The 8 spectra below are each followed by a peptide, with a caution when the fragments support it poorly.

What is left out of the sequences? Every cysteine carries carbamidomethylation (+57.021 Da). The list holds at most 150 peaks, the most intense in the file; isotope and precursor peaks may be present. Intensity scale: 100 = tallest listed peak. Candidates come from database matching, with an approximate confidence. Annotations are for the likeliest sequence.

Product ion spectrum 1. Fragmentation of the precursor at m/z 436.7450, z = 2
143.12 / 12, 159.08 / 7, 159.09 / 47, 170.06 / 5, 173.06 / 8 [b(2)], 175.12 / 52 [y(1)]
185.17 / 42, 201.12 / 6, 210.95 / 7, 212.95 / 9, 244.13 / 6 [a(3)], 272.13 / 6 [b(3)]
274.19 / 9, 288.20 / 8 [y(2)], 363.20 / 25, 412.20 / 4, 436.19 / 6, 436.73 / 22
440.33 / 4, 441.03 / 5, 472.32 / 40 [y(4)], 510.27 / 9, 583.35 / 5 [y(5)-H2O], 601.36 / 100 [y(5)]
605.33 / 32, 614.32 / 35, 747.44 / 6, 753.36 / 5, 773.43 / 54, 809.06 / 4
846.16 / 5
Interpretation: DGVEAILR
ID confidence: 0.85
Molecular formula: C37H65N11O13 | Calculated monoisotopic mass: 871.4763 Da | Error: -1.0 ppm | Bonds covered: 5 of 7 | Neutral mass: 871.475 Da

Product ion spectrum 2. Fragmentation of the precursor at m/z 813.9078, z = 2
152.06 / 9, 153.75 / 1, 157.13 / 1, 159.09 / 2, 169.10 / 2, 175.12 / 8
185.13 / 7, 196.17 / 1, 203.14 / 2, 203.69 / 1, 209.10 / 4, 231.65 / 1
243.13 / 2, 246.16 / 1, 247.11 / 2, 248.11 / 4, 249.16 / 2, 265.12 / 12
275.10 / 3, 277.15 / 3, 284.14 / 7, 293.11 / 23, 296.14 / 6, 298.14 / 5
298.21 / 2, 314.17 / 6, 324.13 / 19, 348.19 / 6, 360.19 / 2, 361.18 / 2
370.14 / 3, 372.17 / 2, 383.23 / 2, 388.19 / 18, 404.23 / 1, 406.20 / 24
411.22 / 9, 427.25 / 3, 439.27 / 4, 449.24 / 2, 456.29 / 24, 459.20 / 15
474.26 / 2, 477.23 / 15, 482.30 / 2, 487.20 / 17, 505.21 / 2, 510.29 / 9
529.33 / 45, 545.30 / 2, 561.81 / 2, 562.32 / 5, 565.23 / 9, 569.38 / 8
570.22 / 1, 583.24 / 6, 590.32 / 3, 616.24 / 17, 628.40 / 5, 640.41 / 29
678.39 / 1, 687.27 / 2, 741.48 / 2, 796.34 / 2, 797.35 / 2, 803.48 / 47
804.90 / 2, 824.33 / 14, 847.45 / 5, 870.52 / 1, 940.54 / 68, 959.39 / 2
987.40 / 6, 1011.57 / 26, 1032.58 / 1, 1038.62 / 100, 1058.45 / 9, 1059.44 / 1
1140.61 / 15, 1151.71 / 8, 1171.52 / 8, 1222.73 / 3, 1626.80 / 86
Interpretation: no confident match
Neutral mass: 1625.801 Da

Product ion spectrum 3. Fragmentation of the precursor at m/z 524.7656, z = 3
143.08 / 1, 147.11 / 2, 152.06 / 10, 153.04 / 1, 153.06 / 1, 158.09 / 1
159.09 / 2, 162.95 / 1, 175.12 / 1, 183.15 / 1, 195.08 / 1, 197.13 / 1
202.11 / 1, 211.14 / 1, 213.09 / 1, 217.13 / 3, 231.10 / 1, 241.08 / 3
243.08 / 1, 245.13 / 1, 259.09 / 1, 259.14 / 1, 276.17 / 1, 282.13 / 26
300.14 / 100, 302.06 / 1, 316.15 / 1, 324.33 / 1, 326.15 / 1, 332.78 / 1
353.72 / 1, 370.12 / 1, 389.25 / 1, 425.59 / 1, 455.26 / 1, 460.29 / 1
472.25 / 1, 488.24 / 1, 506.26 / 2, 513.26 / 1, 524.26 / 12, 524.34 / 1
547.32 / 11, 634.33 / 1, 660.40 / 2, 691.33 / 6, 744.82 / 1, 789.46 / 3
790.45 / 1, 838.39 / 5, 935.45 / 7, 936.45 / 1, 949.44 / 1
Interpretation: no peptide assigned
Neutral mass: 1571.275 Da

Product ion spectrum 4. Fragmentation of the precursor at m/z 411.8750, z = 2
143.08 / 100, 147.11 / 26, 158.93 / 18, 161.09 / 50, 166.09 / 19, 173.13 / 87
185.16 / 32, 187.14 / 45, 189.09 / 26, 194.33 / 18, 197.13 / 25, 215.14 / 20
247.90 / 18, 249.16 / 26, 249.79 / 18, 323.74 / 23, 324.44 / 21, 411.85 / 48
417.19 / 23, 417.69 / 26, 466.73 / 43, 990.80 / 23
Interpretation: unassigned
Neutral mass: 821.735 Da

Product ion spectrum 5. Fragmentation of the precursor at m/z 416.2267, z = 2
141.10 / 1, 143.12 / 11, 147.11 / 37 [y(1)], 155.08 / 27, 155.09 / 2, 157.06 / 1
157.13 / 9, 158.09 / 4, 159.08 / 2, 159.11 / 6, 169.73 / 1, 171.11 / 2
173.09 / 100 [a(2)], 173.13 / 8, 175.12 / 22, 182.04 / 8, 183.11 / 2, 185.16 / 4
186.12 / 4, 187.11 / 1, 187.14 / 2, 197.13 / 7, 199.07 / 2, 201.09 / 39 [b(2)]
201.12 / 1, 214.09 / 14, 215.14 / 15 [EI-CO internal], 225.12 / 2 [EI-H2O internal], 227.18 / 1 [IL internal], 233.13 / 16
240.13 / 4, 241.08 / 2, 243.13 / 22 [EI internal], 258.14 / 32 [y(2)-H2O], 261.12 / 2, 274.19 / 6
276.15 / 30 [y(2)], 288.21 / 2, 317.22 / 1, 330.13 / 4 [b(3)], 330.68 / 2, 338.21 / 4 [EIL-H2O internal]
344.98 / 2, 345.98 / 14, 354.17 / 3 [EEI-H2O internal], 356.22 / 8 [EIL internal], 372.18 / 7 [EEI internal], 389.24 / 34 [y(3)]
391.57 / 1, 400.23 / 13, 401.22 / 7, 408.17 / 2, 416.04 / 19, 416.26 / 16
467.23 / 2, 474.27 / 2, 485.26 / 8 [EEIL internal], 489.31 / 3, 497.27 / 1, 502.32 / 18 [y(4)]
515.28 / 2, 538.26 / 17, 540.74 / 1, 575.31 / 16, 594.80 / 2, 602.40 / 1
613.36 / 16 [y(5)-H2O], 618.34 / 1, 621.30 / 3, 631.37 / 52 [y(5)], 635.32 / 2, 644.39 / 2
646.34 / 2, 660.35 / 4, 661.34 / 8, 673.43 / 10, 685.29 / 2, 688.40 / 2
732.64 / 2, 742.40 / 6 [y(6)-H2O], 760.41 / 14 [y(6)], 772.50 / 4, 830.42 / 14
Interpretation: AEEILEK
ID confidence: 0.95
Molecular formula: C36H62N8O14 | Calculated monoisotopic mass: 830.4385 Da | Error: +0.4 ppm | Bonds covered: 6 of 6 | Neutral mass: 830.439 Da

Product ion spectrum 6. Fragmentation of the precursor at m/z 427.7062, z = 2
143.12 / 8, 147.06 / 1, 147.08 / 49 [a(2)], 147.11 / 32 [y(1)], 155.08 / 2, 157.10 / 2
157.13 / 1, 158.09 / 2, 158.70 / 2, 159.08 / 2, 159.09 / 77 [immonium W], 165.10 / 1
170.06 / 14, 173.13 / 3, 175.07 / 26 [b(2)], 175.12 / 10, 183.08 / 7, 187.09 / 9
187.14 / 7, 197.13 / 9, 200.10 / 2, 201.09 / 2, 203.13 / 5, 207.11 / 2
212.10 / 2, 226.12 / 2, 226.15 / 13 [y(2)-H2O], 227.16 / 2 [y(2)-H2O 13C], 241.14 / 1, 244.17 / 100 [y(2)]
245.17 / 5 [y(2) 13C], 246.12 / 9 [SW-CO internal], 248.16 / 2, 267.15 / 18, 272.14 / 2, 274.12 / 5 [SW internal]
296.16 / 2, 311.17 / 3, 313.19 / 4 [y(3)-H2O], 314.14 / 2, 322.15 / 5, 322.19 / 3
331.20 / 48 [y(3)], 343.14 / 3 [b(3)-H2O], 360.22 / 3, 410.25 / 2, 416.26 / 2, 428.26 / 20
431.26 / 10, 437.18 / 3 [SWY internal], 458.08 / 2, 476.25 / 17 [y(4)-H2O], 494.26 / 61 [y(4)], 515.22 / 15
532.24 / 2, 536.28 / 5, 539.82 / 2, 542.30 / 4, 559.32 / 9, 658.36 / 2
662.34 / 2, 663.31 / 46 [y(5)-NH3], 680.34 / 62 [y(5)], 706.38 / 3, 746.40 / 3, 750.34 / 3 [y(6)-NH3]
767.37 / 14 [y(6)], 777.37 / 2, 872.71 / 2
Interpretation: SSWYSPK
ID confidence: 0.98
Molecular formula: C40H55N9O12 | Calculated monoisotopic mass: 853.3970 Da | Error: +1.0 ppm | Bonds covered: 6 of 6 | Neutral mass: 853.398 Da

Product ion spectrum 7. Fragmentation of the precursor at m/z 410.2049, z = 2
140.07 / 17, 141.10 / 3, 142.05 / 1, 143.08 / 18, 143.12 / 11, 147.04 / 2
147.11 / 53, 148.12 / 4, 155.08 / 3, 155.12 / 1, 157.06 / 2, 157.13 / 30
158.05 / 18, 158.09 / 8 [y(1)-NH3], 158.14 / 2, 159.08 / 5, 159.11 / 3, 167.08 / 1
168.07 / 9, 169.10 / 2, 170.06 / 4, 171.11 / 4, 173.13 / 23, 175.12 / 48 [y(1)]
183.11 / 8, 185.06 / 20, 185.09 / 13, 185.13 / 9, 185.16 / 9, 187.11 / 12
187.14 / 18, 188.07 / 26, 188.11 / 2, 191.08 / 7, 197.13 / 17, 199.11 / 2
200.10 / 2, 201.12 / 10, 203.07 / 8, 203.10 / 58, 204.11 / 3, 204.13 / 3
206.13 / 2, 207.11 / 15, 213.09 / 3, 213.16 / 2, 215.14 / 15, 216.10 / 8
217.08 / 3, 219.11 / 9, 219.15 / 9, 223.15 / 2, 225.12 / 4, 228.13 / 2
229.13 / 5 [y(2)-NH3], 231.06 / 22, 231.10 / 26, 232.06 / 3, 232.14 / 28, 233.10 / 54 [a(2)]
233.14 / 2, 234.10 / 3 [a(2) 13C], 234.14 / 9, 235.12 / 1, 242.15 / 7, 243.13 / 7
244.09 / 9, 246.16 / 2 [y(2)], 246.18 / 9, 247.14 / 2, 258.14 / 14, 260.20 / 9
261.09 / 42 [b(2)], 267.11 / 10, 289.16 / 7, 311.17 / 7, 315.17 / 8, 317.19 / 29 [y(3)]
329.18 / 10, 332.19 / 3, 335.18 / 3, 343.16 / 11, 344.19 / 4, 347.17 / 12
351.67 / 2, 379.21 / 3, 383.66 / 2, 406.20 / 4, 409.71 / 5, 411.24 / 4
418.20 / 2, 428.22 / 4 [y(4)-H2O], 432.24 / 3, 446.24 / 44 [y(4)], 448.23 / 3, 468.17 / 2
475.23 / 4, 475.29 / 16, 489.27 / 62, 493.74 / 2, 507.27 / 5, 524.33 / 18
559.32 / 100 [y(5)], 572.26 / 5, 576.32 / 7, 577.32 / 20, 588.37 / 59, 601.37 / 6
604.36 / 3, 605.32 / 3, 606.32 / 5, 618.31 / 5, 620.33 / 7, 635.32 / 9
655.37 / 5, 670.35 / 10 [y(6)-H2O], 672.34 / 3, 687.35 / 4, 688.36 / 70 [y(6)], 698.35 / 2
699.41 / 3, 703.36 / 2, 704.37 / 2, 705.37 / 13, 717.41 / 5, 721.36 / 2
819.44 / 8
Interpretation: MEIEAAR
ID confidence: 0.90
Molecular formula: C33H58N10O12S | Calculated monoisotopic mass: 818.3956 Da | Error: -0.5 ppm | Bonds covered: 6 of 6 | Neutral mass: 818.395 Da

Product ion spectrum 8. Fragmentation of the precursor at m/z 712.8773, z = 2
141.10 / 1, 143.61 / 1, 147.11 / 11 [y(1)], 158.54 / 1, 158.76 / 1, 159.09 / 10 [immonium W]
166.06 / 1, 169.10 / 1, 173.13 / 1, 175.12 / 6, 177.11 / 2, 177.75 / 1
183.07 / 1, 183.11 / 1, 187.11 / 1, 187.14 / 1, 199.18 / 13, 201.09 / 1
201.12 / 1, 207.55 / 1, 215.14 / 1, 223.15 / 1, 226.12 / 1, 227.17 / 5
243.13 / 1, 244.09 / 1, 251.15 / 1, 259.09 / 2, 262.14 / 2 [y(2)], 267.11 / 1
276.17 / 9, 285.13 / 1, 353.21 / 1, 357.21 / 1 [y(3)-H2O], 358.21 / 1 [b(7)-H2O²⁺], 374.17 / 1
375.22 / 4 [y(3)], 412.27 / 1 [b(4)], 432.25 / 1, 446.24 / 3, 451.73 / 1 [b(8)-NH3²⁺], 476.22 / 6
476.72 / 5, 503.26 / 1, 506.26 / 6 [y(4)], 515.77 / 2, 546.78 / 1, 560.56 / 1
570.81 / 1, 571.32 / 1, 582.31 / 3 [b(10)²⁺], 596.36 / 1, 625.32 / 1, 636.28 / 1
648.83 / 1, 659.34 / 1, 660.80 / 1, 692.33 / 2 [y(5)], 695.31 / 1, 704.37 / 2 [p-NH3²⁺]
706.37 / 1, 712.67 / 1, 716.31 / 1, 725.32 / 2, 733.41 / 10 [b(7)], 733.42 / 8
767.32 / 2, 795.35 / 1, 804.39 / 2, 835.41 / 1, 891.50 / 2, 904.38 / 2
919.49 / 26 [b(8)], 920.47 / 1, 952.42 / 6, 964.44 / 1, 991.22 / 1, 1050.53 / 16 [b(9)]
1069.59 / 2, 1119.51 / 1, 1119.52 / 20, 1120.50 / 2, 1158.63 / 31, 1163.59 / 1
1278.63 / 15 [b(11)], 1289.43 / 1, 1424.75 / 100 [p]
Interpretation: RLAAPSHWMLDK
ID confidence: 0.99
Molecular formula: C64H101N19O16S | Calculated monoisotopic mass: 1423.7394 Da | Error: +0.4 ppm | Bonds covered: 6 of 11 | Neutral mass: 1423.740 Da

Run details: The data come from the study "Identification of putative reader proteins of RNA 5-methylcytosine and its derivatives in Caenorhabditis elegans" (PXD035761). Taxonomy: Caenorhabditis elegans. Protein digestion was performed with trypsin. Acquisition instrument: Q Exactive. Charge deconvolution was applied to those fragments whose charge was readable.